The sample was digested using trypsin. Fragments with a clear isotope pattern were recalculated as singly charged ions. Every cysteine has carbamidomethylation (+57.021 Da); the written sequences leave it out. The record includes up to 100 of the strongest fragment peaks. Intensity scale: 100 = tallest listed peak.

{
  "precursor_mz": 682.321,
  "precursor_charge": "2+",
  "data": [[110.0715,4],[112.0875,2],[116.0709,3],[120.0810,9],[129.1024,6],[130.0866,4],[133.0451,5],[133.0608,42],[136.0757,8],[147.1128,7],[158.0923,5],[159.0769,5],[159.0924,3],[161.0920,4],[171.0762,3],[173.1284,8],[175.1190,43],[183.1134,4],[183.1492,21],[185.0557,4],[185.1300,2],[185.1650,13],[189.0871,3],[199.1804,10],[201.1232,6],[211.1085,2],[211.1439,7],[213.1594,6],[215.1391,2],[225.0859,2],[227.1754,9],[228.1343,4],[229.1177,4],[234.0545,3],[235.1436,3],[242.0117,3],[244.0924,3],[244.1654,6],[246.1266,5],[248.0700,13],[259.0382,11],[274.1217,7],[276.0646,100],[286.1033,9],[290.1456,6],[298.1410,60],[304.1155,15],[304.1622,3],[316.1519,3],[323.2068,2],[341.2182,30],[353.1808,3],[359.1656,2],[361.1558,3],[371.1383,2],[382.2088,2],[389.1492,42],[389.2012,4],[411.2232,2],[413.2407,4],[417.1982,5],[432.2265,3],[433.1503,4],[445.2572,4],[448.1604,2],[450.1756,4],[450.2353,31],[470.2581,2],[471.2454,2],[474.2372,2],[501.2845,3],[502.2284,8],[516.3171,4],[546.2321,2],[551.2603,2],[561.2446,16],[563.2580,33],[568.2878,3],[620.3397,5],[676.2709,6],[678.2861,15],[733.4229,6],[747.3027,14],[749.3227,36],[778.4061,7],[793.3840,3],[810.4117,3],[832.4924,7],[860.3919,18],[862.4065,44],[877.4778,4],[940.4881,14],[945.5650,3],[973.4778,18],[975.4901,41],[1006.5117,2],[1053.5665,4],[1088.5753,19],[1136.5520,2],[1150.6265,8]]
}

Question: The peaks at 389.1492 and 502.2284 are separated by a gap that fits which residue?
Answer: The peaks are 113.0792 apart, matching leucine or isoleucine (L/I) with residue mass 113.0841.

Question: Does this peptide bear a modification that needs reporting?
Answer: No, there is none to report.

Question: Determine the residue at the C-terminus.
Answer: It is arginine (R).

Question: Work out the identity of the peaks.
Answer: 175.1190 (y1); 290.1456 (y2); 450.1756 (y3); 563.2580 (y4); 678.2861 (y5); 749.3227 (y6); 862.4065 (y7); 975.4901 (y8); 1088.5753 (y9); 276.0646 (b2); 389.1492 (b3); 502.2284 (b4); 158.0923 (y1-NH3); 433.1503 (y3-NH3); 546.2321 (y4-NH3); 371.1383 (b3-H2O); 248.0700 (a2); 361.1558 (a3); 474.2372 (a4); 185.1300 (int LA); 199.1804 (int IL-CO); 201.1232 (int DL-CO); 227.1754 (int IL); 229.1177 (int DL); 246.1266 (int CI-CO); 274.1217 (int CI); 413.2407 (int LLAD); 112.0875 (imm R-NH3)

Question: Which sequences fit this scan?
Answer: DCILLADLCDR, 0.99

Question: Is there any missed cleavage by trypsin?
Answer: Missed cleavages: none.

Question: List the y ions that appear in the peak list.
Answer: y1, y2, y3, y4, y5, y6, y7, y8 and y9.